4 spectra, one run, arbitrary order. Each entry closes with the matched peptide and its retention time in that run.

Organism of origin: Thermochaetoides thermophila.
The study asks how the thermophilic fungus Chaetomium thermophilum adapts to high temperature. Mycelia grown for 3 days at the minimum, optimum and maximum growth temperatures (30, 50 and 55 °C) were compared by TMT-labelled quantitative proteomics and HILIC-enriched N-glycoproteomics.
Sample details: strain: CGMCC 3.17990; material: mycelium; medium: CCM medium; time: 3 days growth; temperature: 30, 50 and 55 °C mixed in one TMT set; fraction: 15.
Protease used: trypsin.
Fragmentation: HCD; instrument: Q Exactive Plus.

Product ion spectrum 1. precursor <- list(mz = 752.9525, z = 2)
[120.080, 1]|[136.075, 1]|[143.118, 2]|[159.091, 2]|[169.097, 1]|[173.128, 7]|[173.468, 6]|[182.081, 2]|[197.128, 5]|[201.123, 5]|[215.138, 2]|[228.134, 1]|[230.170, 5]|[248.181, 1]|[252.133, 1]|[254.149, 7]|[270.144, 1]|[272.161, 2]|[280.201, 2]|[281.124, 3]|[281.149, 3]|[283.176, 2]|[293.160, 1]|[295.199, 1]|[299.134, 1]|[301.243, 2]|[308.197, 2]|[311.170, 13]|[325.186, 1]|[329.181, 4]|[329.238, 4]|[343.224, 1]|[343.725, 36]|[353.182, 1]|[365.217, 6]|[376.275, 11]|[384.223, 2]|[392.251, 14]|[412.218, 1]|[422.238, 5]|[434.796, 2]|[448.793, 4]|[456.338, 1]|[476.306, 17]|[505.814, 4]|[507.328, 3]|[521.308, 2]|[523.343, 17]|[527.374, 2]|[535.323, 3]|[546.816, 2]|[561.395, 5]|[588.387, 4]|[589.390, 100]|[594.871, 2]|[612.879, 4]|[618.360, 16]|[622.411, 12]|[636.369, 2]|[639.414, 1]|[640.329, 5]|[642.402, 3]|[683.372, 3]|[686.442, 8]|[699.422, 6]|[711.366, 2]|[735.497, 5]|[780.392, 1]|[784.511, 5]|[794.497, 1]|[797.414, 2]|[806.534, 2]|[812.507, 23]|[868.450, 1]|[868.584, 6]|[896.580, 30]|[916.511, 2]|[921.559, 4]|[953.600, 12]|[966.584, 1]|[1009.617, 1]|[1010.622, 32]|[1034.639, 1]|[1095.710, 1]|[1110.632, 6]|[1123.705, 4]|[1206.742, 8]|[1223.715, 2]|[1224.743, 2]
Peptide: (tmt)-VFLPPIGGLTVY, very high
What each peak is: 182.081: y1; 281.149: y2; 916.511: y9; 329.238: b1; 476.306: b2; 589.390: b3; 686.442: b4; 896.580: b6; 953.600: b7; 1010.622: b8; 1123.705: b9; 1224.743: b10; 1206.742: b10-18; 301.243: a1; 561.395: a3; 868.584: a6; 1095.710: a9; 173.128: int(TV-28); 197.128: int(LT-18); 201.123: int(TV); 215.138: int(LT); 228.134: int(IGG); 254.149: int(GLT-18); 272.161: int(GLT); 308.197: int(LPP); 325.186: int(PIGG); 329.181: int(GGLT); 365.217: int(PPIG); 422.238: int(PPIGG); 535.323: int(PPIGGL); 120.080: immonium F; 136.075: immonium Y; 230.170: intact tag
Eluted at 37.4 min

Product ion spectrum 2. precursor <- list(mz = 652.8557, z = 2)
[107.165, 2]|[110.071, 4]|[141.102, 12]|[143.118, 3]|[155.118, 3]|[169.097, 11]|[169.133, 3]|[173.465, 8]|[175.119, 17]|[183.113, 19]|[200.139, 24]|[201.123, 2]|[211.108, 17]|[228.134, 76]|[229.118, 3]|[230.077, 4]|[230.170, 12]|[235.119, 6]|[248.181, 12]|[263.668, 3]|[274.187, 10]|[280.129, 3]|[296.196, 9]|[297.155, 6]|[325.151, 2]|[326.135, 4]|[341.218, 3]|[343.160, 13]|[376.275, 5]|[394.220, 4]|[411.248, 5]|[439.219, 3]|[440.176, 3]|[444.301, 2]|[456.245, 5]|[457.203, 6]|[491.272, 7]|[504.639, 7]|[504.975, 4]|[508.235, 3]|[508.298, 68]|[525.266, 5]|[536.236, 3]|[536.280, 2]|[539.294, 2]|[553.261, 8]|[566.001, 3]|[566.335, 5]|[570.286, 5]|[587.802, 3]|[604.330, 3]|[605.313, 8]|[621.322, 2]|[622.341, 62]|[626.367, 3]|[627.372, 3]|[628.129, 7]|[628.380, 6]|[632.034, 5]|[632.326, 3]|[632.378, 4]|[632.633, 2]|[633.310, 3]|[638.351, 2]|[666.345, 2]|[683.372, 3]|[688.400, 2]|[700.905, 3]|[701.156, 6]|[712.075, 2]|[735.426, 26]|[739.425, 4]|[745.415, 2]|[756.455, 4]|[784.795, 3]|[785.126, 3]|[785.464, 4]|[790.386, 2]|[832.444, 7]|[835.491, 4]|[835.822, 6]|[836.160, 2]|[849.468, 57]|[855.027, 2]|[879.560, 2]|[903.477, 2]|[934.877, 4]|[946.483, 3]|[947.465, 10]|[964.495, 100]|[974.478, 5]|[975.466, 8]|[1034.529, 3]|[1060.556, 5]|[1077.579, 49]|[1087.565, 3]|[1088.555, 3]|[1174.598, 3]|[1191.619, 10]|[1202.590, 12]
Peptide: LNIDNINPHVR, very high
What each peak is: 175.119: y1; 274.187: y2; 411.248: y3; 508.298: y4; 622.341: y5; 735.426: y6; 849.468: y7; 964.495: y8; 1077.579: y9; 539.294: y9^2+; 1191.619: y10; 228.134: b2; 341.218: b3; 456.245: b4; 570.286: b5; 683.372: b6; 394.220: y3-17; 491.272: y4-17; 605.313: y5-17; 832.444: y7-17; 946.483: y8-18; 947.465: y8-17; 1060.556: y9-17; 1174.598: y10-17; 587.802: y10-17^2+; 211.108: b2-17; 439.219: b4-17; 553.261: b5-17; 666.345: b6-17; 200.139: a2; 201.123: int(ID-28); 229.118: int(ID); 230.077: int(DN); 235.119: int(PH); 343.160: int(NID); 457.203: int(NIDN); 110.071: immonium H
Eluted at 14.7 min

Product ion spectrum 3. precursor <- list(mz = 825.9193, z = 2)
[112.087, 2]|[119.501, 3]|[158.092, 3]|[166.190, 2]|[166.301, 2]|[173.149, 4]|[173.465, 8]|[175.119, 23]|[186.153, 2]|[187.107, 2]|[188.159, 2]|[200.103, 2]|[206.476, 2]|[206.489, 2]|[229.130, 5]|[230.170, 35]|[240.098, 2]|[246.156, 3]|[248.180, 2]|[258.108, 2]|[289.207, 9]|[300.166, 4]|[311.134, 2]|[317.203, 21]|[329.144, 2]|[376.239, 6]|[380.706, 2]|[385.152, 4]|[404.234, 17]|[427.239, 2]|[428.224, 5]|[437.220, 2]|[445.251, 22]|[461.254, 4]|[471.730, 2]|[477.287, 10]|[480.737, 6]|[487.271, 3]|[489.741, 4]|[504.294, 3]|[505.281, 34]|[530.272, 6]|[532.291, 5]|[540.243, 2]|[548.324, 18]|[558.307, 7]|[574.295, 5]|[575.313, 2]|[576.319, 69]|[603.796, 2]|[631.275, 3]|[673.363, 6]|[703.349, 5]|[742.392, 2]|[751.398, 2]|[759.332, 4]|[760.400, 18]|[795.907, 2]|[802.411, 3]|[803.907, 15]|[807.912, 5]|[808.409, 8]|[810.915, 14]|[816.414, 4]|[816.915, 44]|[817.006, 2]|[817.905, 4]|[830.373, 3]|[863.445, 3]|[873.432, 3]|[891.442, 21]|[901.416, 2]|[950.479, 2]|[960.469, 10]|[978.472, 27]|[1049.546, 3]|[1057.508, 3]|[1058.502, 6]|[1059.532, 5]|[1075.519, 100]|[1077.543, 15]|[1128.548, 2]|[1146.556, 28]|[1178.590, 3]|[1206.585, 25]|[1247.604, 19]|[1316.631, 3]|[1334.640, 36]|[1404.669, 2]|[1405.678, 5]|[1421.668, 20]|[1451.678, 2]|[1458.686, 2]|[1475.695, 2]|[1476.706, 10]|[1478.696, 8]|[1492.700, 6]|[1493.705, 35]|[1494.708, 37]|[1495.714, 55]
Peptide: (tmt)-SSTAPSMSVEQAAR, very high
What each peak is: 175.119: y1; 246.156: y2; 445.251: y4; 574.295: y5; 489.741: y9^2+; 1075.519: y10; 1146.556: y11; 1247.604: y12; 317.203: b1; 404.234: b2; 505.281: b3; 576.319: b4; 760.400: b6; 891.442: b7; 978.472: b8; 1077.543: b9; 1206.585: b10; 1334.640: b11; 1405.678: b12; 1476.706: b13; 158.092: y1-17; 229.130: y2-17; 300.166: y3-17; 427.239: y4-18; 428.224: y4-17; 437.220: y8-18^2+; 1057.508: y10-18; 1058.502: y10-17; 1128.548: y11-18; 487.271: b3-18; 558.307: b4-18; 742.392: b6-18; 873.432: b7-18; 960.469: b8-18; 1059.532: b9-18; 1316.631: b11-18; 289.207: a1; 376.239: a2; 477.287: a3; 548.324: a4; 863.445: a7; 950.479: a8; 1049.546: a9; 1178.590: a10; 816.915: prec-18^2+; 187.107: int(SV); 200.103: int(QA); 240.098: int(EQ-18); 258.108: int(EQ); 311.134: int(EQA-18); 329.144: int(EQA); 631.275: int(PSMSVE); 112.087: immonium R-17; 230.170: intact tag
Eluted at 12.7 min

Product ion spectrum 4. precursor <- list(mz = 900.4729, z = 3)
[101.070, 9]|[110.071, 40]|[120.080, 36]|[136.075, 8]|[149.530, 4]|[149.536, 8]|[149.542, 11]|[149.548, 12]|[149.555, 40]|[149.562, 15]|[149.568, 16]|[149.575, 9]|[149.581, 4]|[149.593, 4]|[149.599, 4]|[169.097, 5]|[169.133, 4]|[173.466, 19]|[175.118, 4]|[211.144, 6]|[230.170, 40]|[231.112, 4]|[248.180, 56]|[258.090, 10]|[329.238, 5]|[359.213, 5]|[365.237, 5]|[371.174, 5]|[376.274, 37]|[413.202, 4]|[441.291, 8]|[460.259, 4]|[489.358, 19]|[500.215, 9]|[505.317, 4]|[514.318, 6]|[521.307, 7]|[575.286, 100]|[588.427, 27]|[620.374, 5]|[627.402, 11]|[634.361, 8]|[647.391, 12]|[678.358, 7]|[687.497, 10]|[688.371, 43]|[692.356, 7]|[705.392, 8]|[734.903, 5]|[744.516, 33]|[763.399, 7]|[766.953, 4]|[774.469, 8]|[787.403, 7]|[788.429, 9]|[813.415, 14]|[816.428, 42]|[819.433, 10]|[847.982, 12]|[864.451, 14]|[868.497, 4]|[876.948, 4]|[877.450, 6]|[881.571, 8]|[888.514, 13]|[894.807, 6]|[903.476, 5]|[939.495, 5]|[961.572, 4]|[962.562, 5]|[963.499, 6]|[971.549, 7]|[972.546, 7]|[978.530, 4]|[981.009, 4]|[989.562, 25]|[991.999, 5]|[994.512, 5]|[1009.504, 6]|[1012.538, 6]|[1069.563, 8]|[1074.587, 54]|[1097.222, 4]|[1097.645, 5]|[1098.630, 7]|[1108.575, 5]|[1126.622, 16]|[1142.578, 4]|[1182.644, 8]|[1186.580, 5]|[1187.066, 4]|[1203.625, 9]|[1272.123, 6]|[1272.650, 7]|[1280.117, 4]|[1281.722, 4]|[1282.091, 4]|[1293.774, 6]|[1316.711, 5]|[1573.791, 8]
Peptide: (tmt)-VANLFNTHPC(cam)LEPITEEEK(tmt), very high
What each peak is: 376.274: y1; 505.317: y2; 634.361: y3; 763.399: y4; 864.451: y5; 1074.587: y7; 1203.625: y8; 1316.711: y9; 1573.791: y11; 787.403: y11^2+; 329.238: b1; 514.318: b3; 627.402: b4; 774.469: b5; 888.514: b6; 989.562: b7; 1126.622: b8; 692.356: b10^2+; 813.415: b12^2+; 971.549: b7-18; 961.572: a7; 1098.630: a8; 894.807: prec-17^3+; 371.174: int(PC(cam)L); 500.215: int(PC(cam)LE); 110.071: immonium H; 120.080: immonium F; 230.170: intact tag; 972.546: b7-18 iso1
Eluted at 27.2 min